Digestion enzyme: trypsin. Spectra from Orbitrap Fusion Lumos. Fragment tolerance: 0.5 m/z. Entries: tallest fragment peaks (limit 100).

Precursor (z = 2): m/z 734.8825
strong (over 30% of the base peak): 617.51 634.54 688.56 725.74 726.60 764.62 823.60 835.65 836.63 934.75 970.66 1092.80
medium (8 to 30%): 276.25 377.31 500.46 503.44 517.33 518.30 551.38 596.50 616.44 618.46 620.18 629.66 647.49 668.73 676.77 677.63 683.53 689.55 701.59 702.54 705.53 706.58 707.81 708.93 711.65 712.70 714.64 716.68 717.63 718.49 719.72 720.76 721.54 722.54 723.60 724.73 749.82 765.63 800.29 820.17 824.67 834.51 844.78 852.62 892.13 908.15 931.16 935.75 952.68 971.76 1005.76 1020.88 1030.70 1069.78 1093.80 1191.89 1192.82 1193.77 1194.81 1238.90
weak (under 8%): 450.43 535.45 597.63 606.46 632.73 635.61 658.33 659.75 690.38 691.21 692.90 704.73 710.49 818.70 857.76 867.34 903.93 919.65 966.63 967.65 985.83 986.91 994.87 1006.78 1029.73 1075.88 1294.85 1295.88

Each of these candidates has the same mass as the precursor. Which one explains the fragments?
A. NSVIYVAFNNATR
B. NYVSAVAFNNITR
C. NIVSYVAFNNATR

Final answer: B, NYVSAVAFNNITR. Matching b and y ions: 8 for A, 19 for B and 7 for C.

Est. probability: 0.99
Assigned peaks: y2 at 276.25; y4 at 503.44; y5 at 617.51; y6 at 764.62; y7 at 835.65; y8 at 934.75; y9 at 1005.76; y10 at 1092.80; y11 at 1191.89; y11 2+ at 596.50; b3 at 377.31; b5 at 535.45; b6 at 634.54; b7 at 705.53; b8 at 852.62; b9 at 966.63; b11 at 1193.77; b12 at 1294.85; y7-NH3 at 818.70; y10-NH3 at 1075.88; b6-H2O at 616.44; b7-NH3 at 688.56; b8-H2O at 834.51; a6 at 606.46; p-H2O 2+ at 725.74; y5 M+1 at 618.46; b6 M+1 at 635.61; b7-NH3 M+1 at 689.55; b7 M+1 at 706.58; y6 M+1 at 765.63; y7 M+1 at 836.63; y8 M+1 at 935.75; y9 M+1 at 1006.78; y10 M+1 at 1093.80; y11 M+1 at 1192.82; b11 M+1 at 1194.81; b12 M+1 at 1295.88